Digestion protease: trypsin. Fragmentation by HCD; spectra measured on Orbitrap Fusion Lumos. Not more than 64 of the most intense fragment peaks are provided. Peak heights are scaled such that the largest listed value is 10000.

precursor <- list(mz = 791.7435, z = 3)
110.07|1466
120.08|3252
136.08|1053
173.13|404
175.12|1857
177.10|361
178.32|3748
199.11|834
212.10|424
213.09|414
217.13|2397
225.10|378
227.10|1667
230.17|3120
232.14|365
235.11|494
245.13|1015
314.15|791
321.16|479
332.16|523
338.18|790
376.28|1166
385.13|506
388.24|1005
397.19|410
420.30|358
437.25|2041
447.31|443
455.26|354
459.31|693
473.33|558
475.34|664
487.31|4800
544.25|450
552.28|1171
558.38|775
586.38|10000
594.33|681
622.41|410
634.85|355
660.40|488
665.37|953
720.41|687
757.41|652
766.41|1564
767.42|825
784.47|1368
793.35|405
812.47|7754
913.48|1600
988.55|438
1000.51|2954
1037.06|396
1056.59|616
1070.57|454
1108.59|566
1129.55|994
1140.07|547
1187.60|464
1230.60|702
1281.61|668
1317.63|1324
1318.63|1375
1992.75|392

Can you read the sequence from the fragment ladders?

The 3+ precursor at m/z 791.7435 corresponds to a neutral mass of 2372.209 Da.

Reading the y ions from the C-terminus, with water plus a proton (19.018) as the start:
y1 175.12: +156.10 = R
y2 338.18: +163.06 = Y
y3 437.25: +99.07 = V
y4 552.28: +115.03 = D
y5 665.37: +113.09 = L/I
y6 766.41: +101.04 = T
y7 913.48: +147.07 = F
y8 1000.51: +87.03 = S
y9 1129.55: +129.04 = E
y10 1230.60: +101.05 = T
y11 1317.63: +87.03 = S
From the final y ion to the whole peptide (MH+): 1055.59 = a stretch that the mass alone does not identify

b ladder, starting at 1.007 for a proton, read from the N-terminus:
b2 388.24: +387.23 = perhaps A + S, or G + T, after taking off the terminal +229.16 (order unknown)
b3 487.31: +99.07 = V
b4 586.38: +99.07 = V
b6 812.47: +226.09 = perhaps E + P (order unknown)
b8 1056.59: +244.12 = perhaps F + P, or L/I + M (order unknown)

Partial sequence: [387.23 Da]VV[226.09 Da][244.12 Da]STESFTLDVYR. Any L could be I.

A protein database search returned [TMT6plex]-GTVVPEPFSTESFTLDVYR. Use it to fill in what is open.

- [TMT6plex]-GT: calculated 387.232, observed 387.23
- PE: calculated 226.095, observed 226.09
- PF: calculated 244.121, observed 244.12
The whole peptide comes to 2372.210 Da, against 2372.209 measured.

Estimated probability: 99%
Fragment matches: 586.38 [b4], 812.47 [b6], 487.31 [b3], 120.08 [imm(F)], 230.17 [tag ion], 1000.51 [y8], 217.13 [int. PF-CO], 437.25 [y3], 175.12 [y1], 227.10 [int. PE], 913.48 [y7], 766.41 [y6], 1318.63 [y11 13C], 784.47 [a6], 1317.63 [y11], 552.28 [y4], 136.08 [imm(Y)], 245.13 [int. PF], 388.24 [b2], 1129.55 [y9], 665.37 [y5], 199.11 [int. PE-CO], 314.15 [int. PFS-H2O], 338.18 [y2], 558.38 [a4], 1230.60 [y10], 459.31 [a3], 1056.59 [b8], 332.16 [int. PFS], 235.11 [int. FS], 321.16 [y2-NH3]